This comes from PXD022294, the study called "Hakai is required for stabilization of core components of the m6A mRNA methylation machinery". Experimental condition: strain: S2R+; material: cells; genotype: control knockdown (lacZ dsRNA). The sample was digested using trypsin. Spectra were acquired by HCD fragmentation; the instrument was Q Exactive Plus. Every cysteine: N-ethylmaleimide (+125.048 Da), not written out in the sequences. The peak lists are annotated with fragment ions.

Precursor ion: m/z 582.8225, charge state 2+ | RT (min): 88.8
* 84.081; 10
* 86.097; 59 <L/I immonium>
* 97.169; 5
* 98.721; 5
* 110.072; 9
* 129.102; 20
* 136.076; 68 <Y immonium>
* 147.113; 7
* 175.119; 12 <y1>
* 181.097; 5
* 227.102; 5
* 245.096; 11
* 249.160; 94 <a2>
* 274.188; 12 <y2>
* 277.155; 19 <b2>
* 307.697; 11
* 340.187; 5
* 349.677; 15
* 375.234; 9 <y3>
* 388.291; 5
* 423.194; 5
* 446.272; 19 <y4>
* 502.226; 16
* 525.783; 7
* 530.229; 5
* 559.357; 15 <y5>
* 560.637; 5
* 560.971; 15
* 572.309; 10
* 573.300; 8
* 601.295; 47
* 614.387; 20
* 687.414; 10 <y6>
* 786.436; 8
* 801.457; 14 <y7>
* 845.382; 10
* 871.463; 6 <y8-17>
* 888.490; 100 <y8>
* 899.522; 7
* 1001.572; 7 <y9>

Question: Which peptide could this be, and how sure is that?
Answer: YISNQLATVR (secure)
Probably mixed in: TRDEVPM(ox)LGDPELKK, charge 3, m/z 581.97; its peaks: 147.113 y1; 388.291 y3; 502.226 b4; 601.295 b5; 614.387 y5; 786.436 y7; 845.382 b7; 899.522 y8